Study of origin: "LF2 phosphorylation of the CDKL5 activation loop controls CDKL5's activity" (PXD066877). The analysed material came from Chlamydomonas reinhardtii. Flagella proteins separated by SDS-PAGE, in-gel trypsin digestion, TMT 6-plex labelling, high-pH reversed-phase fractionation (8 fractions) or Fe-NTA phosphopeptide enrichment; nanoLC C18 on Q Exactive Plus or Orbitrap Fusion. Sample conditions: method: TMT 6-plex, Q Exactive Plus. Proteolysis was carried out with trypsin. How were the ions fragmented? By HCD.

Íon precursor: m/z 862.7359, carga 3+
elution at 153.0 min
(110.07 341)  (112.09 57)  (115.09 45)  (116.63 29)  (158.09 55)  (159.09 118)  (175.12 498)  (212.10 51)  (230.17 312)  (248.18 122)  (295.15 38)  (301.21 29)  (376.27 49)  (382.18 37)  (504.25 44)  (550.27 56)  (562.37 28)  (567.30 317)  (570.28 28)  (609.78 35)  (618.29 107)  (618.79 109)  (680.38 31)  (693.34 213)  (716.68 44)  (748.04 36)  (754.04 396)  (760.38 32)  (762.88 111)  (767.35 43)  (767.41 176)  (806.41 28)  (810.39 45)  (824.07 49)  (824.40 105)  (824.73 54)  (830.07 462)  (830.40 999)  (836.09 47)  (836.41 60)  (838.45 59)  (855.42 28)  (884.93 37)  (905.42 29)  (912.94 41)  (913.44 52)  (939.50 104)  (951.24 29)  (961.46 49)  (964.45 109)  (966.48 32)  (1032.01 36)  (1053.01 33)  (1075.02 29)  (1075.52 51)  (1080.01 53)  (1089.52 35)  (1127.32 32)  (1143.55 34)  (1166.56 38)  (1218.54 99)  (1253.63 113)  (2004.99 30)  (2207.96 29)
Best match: [Acetyl]-ADLS[Phospho]PRGQDRDWQTASLPASHR - highly likely, 90%
Precursor error: +3.3 ppm
Matched intensity: 61%
Bond coverage: 9 of 21
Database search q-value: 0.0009
From protein: Uncharacterized protein (CHLRE_09g387912v5, A0A2K3DDV8)
Taxon: Chlamydomonas reinhardtii
Neutral mass: 2585.186 Da
Matched peaks:
y1: 175.12
y5: 567.30
y6: 680.38
y7: 767.41
y8: 838.45
y9: 939.50
y11: 1253.63
y13++: 762.88
y16++: 912.94
y1-NH3: 158.09
y2-NH3: 295.15
y3-NH3: 382.18
y5-NH3: 550.27
b9-H3PO4: 964.45
b11-H3PO4++: 618.29
b17-H3PO4++: 961.46
prec-H3PO4+++: 830.07
imm H: 110.07
imm R-NH3: 112.09
imm W: 159.09
b11-H3PO4++ isotope: 618.79
prec-H3PO4+++ isotope: 830.40
y16++ isotope: 913.44